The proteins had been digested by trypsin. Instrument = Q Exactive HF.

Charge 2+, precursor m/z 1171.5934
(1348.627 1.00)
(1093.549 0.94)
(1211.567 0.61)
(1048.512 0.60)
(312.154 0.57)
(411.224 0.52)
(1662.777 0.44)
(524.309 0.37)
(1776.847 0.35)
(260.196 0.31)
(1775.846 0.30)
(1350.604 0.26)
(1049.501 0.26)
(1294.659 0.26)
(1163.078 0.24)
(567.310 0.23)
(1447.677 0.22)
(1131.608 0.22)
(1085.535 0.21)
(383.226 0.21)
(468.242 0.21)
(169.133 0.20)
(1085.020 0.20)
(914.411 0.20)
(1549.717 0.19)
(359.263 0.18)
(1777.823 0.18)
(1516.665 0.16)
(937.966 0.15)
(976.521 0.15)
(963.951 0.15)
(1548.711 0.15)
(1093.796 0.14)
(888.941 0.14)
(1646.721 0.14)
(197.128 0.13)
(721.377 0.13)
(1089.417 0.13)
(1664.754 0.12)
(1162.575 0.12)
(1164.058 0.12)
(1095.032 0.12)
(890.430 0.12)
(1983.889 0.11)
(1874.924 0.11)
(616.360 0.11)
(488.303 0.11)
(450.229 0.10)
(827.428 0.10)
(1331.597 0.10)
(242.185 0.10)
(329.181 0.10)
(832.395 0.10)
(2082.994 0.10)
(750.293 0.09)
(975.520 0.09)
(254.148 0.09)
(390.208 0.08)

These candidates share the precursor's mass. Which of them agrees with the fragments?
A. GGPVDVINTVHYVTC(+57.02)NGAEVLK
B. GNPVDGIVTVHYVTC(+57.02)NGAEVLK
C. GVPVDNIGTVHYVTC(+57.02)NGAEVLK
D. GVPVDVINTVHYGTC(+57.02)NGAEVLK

Option D, GVPVDVINTVHYGTC(+57.02)NGAEVLK. b and y ion matches: 7 for A, 7 for B, 12 for C and 21 for D.

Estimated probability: 0.99
Explained peaks:
y2	260.196
y3	359.263
y4	488.303
y6	616.360
y8	890.430
y10	1048.512
y11	1211.567
y12	1348.627
y13	1447.677
y14	1548.711
y15	1662.777
y16	1775.846
y17	1874.924
y17 2+	937.966
y20 2+	1093.549
b3	254.148
b5	468.242
b6	567.310
b11	1131.608
b12	1294.659
b19	1983.889
b20	2082.994
y2-H2O	242.185
y12-NH3	1331.597
y20-NH3 2+	1085.020
b5-H2O	450.229
b10-H2O	976.521
prec-H2O 2+	1162.575
prec-NH3 2+	1163.078
int. VP-CO	169.133
int. VP	197.128
int. PVD	312.154
int. INT	329.181
int. VPVD	411.224
y14 13C	1549.717
y16 13C	1776.847